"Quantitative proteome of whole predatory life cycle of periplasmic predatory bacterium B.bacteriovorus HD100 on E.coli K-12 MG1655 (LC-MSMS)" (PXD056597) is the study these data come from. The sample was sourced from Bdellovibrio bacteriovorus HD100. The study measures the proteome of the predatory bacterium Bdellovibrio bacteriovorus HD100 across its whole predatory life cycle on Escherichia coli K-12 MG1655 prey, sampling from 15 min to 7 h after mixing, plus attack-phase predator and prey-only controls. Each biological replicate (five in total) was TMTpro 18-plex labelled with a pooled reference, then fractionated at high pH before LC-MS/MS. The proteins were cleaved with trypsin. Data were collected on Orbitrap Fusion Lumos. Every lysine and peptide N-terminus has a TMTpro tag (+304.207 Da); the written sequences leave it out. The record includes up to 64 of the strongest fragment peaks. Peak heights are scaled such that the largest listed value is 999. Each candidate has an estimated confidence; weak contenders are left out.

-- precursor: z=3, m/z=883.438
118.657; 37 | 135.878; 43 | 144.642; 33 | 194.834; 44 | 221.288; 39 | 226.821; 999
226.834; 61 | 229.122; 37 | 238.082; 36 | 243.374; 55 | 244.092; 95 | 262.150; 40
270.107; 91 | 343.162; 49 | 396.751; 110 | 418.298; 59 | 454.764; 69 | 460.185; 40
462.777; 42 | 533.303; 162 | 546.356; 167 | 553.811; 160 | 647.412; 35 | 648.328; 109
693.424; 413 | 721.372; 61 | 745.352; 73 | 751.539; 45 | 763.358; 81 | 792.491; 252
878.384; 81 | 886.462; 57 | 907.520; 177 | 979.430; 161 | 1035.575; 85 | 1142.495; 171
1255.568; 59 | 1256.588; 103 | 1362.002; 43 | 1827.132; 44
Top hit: IGAFVDQAESALYTDDDSAISR, probability 99%
Mods: only the fixed ones
Formula: C108[13C]7H179N27[15N]2O42
Monoisotopic mass: 2647.2938 Da
Intensity explained: 49%
Backbone bonds with an ion: 14 of 21
Protein's organism: Bdellovibrio bacteriovorus
Precursor neutral mass: 2647.292 Da
Order not shown by the fragments: G2-A3, A8-A11, S18-I20, S21-R22
Ions assigned: 244.09 -> internal DQ; 262.15 -> y2; 343.16 -> internal VDQ; 418.30 -> b1; 533.30 -> y5; 546.36 -> b3; 648.33 -> y6; 693.42 -> b4; 745.35 -> y7-18; 763.36 -> y7; 792.49 -> b5; 878.38 -> y8; 907.52 -> b6; 979.43 -> y9; 1035.58 -> b7; 1142.50 -> y10; 1255.57 -> y11